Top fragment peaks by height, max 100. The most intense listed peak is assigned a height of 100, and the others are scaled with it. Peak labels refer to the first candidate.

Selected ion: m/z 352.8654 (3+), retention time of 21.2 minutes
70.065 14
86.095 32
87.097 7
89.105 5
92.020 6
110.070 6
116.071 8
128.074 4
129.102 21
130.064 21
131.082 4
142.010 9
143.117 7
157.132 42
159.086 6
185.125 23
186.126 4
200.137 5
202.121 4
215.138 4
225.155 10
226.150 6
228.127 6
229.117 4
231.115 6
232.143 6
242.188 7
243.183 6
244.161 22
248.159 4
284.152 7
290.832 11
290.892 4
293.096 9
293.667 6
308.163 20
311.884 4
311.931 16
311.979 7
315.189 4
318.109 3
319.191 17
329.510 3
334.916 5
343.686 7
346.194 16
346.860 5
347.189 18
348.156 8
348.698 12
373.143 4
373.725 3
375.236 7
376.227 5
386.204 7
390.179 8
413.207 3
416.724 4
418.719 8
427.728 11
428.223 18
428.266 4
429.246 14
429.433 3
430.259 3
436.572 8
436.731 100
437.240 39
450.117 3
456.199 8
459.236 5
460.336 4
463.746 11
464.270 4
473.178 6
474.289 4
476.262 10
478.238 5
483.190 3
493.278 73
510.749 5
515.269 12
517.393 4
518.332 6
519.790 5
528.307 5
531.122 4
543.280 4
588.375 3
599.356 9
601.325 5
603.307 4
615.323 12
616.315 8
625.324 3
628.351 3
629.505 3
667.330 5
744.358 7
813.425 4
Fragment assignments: 70.07 = imm. P | 86.10 = imm. L/I | 129.10 = y1-H2O | 157.13 = a2 | 185.13 = b2 | 186.13 = b2 iso1 | 244.16 = y2 | 308.16 = y5²⁺ | 346.86 = prec-H2O³⁺ | 347.19 = prec-NH3³⁺ | 427.73 = y7-H2O²⁺ | 428.22 = y7-NH3²⁺ | 429.25 = y4 | 436.73 = y7²⁺ | 493.28 = y8²⁺ | 615.32 = y5 | 628.35 = b5 | 744.36 = y6 | 813.43 = b7
Suggested sequence: ALKEWGQPK
How sure: weak
Next best: AIKEWGQPK, weak
These differ only by I and L, which have the same mass.
Neutral mass: 1055.574 Da

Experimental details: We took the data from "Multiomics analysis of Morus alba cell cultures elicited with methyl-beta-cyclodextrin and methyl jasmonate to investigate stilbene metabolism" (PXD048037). The sample analysed here came from Morus alba. The sample: material: suspension culture cells; extract: total protein, phenol extraction, tryptic digest. Digestion enzyme: trypsin. Run on 6550 iFunnel Q-TOF LC/MS, fragmented with CID.